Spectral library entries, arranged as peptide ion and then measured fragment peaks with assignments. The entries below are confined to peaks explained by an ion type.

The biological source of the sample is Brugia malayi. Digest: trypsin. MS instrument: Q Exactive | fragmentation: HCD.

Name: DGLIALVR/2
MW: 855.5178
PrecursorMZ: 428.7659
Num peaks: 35
112.087 3 imm(R-NH3)
143.118 5 GL-CO internal
145.061 8 a2
157.108 2 y1-H2O
157.133 24 IA-CO internal
158.092 12 y1-NH3
171.112 2 GL internal
173.056 16 b2
175.119 48 y1
185.128 35 IA internal
185.165 10 LV-CO internal
199.180 8 LI-CO internal
213.160 5 LV internal
227.176 3 LI internal
257.160 22 y2-NH3
258.145 13 a3
268.128 1 b3-H2O
274.187 10 y2
284.197 3 GLI internal
286.139 30 b3
286.200 1 y5^2
298.212 9 LIA internal
370.245 7 y3-NH3
371.227 1 a4
381.213 1 b4-H2O
387.271 19 y3
397.281 1 IALV internal
399.223 3 b4
440.298 1 y4-H2O
441.282 5 y4-NH3
458.308 100 y4
470.260 2 b5
554.366 2 y5-NH3
571.392 88 y5
684.475 4 y6
Match probability: 99%

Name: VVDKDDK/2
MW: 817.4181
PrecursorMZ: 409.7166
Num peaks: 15
101.108 3 imm(K)
129.102 58 y1-H2O
130.086 71 y1-NH3
147.113 100 y1
171.149 4 a2
199.144 1 b2
244.129 14 y2-H2O
245.113 10 y2-NH3
262.139 81 y2
359.155 1 y3-H2O
377.166 1 y3
474.182 1 DKDD internal
557.293 1 b5
620.287 4 y5
719.352 1 y6
Match probability: 95%

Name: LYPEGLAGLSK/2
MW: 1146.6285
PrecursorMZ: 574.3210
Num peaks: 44
101.071 2 AG-CO internal
102.055 4 imm(E)
129.066 2 AG internal
129.102 19 y1-H2O
130.086 10 y1-NH3
136.076 100 imm(Y)
143.118 10 GL-CO internal
147.113 13 y1
157.133 2 LA-CO internal
169.061 2 EG-H2O internal
171.113 7 GL internal
173.128 1 LS-CO internal
183.113 1 LS-H2O internal
185.128 2 LA internal
187.071 4 EG internal
199.108 32 PE-CO internal
201.123 4 LS internal
216.134 7 y2-H2O
227.102 22 PE internal
234.145 19 y2
242.150 5 GLA internal
249.159 49 a2
258.145 2 GLS internal
277.154 7 b2
282.144 4 EGL-H2O internal
284.124 24 PEG internal
299.171 5 GLAG internal
300.155 3 EGL internal
329.182 2 AGLS internal
347.228 4 y3
397.208 6 PEGL internal
404.250 11 y4
427.241 2 y9-H2O^2
436.247 81 y9^2
468.246 2 PEGLA internal
475.287 13 y5
517.777 2 y10^2
525.265 4 PEGLAG internal
588.369 2 y6
645.392 25 y7
756.422 3 y8-H2O
774.435 16 y8
853.475 2 y9-H2O
871.487 47 y9
Match probability: 99%